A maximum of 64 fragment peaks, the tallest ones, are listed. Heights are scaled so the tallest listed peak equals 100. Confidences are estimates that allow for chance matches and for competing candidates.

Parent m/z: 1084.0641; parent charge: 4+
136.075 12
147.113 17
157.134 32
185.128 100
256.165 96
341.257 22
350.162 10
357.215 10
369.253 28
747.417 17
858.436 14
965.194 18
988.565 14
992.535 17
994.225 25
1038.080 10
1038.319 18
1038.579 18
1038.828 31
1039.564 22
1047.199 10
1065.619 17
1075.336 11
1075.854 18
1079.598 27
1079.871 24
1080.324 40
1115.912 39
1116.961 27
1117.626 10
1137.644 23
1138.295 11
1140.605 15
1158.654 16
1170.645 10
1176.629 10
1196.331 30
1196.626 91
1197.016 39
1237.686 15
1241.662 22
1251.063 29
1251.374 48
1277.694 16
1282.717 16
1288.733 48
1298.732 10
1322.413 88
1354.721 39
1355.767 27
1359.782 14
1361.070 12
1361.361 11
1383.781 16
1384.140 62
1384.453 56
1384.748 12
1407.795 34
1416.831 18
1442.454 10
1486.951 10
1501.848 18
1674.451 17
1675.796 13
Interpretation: LAALTNYLQPQLDWQARGRGELVTHFLTTDVDSLSYLK
Match confidence: low, 60%
What each peak is: 136.075 Y immonium; 147.113 y1; 157.134 a2; 185.128 b2; 256.165 b3; 341.257 a4; 357.215 internal AALT; 369.253 b4; 747.417 b7; 988.565 b9; 1115.912 y29^3+; 1196.626 b11-NH3; 1354.721 y12

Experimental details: Organism(s): Homo sapiens. Enzyme used for proteolysis: trypsin. Fragmentation: HCD.